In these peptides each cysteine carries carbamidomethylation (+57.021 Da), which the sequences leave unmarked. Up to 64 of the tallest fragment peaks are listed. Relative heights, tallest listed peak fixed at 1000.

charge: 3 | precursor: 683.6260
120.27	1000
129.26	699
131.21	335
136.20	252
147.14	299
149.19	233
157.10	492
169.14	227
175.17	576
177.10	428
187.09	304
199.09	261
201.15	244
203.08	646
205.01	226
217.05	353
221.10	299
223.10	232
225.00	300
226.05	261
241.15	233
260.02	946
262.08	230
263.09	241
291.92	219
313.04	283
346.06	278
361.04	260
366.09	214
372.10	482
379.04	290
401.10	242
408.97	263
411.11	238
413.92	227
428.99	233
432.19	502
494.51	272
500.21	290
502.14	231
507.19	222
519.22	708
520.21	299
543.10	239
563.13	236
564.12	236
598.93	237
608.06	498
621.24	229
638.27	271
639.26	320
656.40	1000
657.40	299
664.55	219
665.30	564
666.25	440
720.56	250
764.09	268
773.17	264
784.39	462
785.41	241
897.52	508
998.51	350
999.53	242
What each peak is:
m/z 120.27: immonium F
m/z 157.10: y1-H2O
m/z 175.17: y1
m/z 203.08: b2
m/z 260.02: b3
m/z 262.08: y2
m/z 432.19: y4
m/z 500.21: y9^2
m/z 519.22: y5
m/z 520.21: y5 13C
m/z 608.06: y11-H3PO4^2
m/z 638.27: y6-H2O
m/z 656.40: y6
m/z 657.40: y6 13C
m/z 784.39: y7
m/z 785.41: y7 13C
m/z 897.52: y8
m/z 998.51: y9
m/z 999.53: y9 13C
Rank 1: SDGFSENS[Phospho]FTLQHSGISR - 0.75 or SDGFS[Phospho]ENSFTLQHSGISR - 0.15 or SDGFSENSFT[Phospho]LQHSGISR - 0.05
Protein's organism: Arabidopsis thaliana; Measured neutral mass: 2047.856 Da

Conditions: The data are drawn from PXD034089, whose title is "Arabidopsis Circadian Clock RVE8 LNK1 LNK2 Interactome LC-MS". This sample is of Arabidopsis thaliana origin. Conditions of this sample: material: seedlings; medium: half-strength Murashige and Skoog agar with 1% sucrose; setting: 12 h light:12 h dark, 22 °C. The mass spectrometer used for acquisition was Orbitrap Fusion Lumos. Fragments were measured at unit resolution, so match them within 0.5 m/z.